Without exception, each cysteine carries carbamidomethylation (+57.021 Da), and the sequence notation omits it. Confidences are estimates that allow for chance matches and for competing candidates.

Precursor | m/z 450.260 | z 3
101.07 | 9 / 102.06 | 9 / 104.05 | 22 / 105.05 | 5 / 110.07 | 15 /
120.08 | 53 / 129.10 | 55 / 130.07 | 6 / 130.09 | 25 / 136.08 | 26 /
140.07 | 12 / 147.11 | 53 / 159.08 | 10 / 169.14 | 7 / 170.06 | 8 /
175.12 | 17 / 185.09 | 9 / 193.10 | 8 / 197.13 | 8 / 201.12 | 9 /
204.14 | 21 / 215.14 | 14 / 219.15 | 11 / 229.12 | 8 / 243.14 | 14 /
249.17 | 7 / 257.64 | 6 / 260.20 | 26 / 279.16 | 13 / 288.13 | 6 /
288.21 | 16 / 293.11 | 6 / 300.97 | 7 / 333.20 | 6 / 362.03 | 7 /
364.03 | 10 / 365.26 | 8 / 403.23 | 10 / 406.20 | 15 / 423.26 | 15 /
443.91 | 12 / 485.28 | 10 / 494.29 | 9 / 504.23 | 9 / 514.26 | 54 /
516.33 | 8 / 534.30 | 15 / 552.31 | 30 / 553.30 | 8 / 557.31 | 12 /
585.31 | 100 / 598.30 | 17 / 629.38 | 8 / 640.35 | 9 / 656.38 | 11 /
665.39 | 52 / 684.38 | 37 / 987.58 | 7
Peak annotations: 102.06 (imm. E) | 129.10 (y1-H2O) | 130.09 (y1-NH3) | 136.08 (imm. Y) | 147.11 (y1) | 257.64 (b4++) | 260.20 (y2) | 333.20 (y5++) | 406.20 (LEY internal) | 423.26 (y3) | 514.26 (b4) | 534.30 (y4-H2O) | 552.31 (y4) | 557.31 (a5) | 585.31 (b5) | 665.39 (y5) | 684.38 (b6)
Best match: LREDAVLEYLK
Assignment confidence: 0.99
Alternatives: none found
Chemical formula: C61H101N15O19 | Intensity explained: 54% | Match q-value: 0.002 | Protein's organism: Homo sapiens | Precursor neutral mass: 1347.758 Da

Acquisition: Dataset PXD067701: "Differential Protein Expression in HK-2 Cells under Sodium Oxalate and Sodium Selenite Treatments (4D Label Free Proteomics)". The sample was prepared from Homo sapiens. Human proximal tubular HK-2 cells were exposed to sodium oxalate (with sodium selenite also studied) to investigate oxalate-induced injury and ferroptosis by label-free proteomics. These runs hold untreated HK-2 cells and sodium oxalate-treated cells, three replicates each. Sample details: strain: HK-2; material: cells; treatment: sodium oxalate. Proteolysis: trypsin. Fragmentation by HCD; spectra measured on Q Exactive.